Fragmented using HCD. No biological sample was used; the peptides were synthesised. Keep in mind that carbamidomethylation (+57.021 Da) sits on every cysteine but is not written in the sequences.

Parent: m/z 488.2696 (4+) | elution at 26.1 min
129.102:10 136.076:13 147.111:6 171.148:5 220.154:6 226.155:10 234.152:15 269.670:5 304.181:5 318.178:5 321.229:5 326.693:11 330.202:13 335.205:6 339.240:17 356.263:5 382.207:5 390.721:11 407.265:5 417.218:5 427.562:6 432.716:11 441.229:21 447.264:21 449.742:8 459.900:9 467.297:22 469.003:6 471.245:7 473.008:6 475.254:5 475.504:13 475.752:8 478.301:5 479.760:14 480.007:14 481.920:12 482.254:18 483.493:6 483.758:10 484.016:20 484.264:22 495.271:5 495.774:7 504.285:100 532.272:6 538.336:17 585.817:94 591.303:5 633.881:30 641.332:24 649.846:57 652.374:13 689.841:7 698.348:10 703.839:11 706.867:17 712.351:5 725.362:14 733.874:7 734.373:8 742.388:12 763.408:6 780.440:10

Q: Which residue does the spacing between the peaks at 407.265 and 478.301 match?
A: The distance between the peaks is 71.036, which fits the residue mass of alanine (A), 71.037.

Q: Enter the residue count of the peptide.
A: Residue count: 17.

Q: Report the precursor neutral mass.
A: Take the m/z, subtract 1.00728, multiply what remains by 4, and you get 1949.049 Da.

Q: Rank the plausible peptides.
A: KPIQANQYNSRATAFIK, secure, 99%

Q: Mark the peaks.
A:
147.111 y1
407.265 y3
478.301 y4
447.264 y8++
504.285 y9++
585.817 y10++
649.846 y11++
706.867 y12++
742.388 y13++
226.155 b2
339.240 b3
467.297 b4
234.152 b4++
538.336 b5
269.670 b5++
652.374 b6
326.693 b6++
780.440 b7
390.721 b7++
129.102 y1-H2O
495.774 y9-NH3++
641.332 y11-NH3++
698.348 y12-NH3++
733.874 y13-NH3++
321.229 b3-H2O
318.178 b6-NH3++
763.408 b7-NH3
382.207 b7-NH3++
484.016 precursor-NH3++++
136.076 imm Y
484.264 precursor-NH3++++ 13C
734.373 y13-NH3++ 13C

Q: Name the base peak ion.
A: The ion observed at m/z 504.285 is y9++. It represents the last 9 residues (NSRATAFIK), charge 2+.

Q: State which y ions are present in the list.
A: y1, y3, y4, y8, y9, y10, y11, y12 and y13.

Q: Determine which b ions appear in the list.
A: b2, b3, b4, b5, b6 and b7.